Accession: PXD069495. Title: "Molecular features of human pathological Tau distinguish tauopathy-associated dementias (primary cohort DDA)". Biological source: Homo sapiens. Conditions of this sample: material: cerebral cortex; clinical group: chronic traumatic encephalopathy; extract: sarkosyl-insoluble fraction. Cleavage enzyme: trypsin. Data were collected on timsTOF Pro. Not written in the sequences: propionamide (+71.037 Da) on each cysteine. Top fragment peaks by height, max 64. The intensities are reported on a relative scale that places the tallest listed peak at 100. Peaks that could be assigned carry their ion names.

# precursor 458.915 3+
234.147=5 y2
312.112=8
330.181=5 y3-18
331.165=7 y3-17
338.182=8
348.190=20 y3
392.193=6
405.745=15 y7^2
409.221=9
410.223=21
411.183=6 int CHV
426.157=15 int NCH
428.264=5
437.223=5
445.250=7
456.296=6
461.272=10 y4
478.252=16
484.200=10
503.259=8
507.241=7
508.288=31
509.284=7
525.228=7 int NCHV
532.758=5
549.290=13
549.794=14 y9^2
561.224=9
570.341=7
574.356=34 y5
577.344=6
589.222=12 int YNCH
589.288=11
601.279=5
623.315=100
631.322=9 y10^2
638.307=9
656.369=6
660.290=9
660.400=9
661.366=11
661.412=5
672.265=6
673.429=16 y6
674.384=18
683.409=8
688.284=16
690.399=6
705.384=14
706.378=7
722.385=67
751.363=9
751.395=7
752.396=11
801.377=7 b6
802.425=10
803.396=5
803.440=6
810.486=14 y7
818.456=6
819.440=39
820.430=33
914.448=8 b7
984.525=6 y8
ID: IYNCHVLLNSK
Probability: 99%
Mods: only the fixed ones
Monoisotopic mass: 1373.7126 Da
Intensity explained: 25%
Bonds covered: 9 of 10
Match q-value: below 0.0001
Source protein: Deaminated glutathione amidase (NIT1, Q86X76)
Protein positions: 142-152
Protein's organism: Homo sapiens
Order not shown by the fragments: S10-K11
Probable co-eluting peptide: VPVDVAYR, charge 2, m/z 459.76; its peaks: y2 338.18, y3 409.22, y4 508.29, y5 623.32, y6 722.39, y7 819.44